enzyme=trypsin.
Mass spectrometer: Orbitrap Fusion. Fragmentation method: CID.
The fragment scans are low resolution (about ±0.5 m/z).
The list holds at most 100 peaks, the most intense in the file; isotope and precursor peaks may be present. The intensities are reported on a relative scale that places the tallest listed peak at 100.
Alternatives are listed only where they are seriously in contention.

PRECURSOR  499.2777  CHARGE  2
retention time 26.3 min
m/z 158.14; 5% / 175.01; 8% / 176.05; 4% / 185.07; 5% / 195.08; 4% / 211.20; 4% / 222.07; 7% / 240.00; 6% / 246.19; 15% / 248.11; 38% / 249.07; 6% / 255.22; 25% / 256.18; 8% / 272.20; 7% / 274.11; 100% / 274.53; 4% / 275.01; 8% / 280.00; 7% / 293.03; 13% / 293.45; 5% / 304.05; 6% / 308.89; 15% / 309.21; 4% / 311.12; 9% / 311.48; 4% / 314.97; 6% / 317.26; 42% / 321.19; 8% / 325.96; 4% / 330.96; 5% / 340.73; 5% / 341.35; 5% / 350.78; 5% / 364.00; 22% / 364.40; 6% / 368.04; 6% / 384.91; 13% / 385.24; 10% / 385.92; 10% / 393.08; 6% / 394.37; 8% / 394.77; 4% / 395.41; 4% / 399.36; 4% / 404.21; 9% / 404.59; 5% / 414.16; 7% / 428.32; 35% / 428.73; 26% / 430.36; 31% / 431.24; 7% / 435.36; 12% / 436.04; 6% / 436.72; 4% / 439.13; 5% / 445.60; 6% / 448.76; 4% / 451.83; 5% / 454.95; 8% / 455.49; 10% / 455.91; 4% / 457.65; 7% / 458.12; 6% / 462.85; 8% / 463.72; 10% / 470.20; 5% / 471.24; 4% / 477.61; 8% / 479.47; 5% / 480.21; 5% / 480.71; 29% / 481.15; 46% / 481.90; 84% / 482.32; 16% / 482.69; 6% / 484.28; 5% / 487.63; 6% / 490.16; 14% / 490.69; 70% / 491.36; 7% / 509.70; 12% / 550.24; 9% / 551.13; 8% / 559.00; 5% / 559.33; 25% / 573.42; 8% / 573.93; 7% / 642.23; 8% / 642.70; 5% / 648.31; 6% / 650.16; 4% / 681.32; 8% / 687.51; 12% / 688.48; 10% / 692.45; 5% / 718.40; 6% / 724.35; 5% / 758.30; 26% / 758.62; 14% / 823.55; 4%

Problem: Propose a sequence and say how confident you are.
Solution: (pyro)-QKAQEIAAR
Match confidence: 99%

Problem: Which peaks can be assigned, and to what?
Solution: 158.14 [y1-NH3], 246.19 [y2], 311.12 [b3], 317.26 [y3], 430.36 [y4], 431.24 [y4 M+1], 490.69 [precursor-H2O^2], 550.24 [b5-H2O], 559.33 [y5], 681.32 [b6], 687.51 [y6], 758.62 [y7], 823.55 [b8]

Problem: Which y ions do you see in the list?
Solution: y2, y3, y4, y5, y6 and y7.

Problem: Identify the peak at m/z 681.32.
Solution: The peak at m/z 681.32 is the ion b6, which here means the first 6 residues (QKAQEI), charge 1+.

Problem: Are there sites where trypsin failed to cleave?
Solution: Yes, 1: after K2.

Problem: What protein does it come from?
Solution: (thale cress) hypothetical protein (AT9943_LOCUS7709, A0A7G2EB68), residues 72 to 80 (other genes whose proteins hold it: 3).